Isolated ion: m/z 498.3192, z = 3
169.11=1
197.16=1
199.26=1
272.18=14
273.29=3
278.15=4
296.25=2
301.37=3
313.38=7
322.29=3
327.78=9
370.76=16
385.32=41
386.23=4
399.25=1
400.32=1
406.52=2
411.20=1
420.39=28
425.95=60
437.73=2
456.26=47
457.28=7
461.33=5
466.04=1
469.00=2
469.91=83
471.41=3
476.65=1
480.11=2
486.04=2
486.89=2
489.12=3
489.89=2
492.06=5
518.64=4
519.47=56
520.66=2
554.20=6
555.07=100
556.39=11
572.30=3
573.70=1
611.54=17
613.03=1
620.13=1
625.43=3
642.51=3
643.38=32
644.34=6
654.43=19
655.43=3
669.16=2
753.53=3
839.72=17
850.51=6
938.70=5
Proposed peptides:
1) [TMT6plex]-AVATAPVVVAIPR (99%)
Formula: C66[13C]4H122N17[15N]O17
Monoisotopic mass: 1491.9340 Da
Cleavages seen: 9 of 12
Protein match: F-box domain-containing protein (PAPYR_1575, A0ABQ8UTY9)
Taxon: Paratrimastix pyriformis
Peak labels:
272.18 → y2
278.15 → y5++
327.78 → y6++
370.76 → b6++
385.32 → y3
386.23 → y3 13C
420.39 → b7++
425.95 → y8++
456.26 → y4
457.28 → y4 13C
469.91 → b8++
471.41 → b3
519.47 → b9++
555.07 → b10++
572.30 → b4
611.54 → b11++
625.43 → b5-H2O
643.38 → b5
644.34 → b5 13C
654.43 → y6
655.43 → y6 13C
753.53 → y7
839.72 → b7
850.51 → y8
938.70 → b8

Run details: The origin of the sample is Paratrimastix pyriformis. Conditions of this sample: material: cells; tmt channels: differential centrifugation subcellular fractions (LOPIT). Cleavage enzyme: trypsin. Data were collected with CID fragmentation on Orbitrap Fusion. The fragment scans are low resolution (about ±0.5 m/z).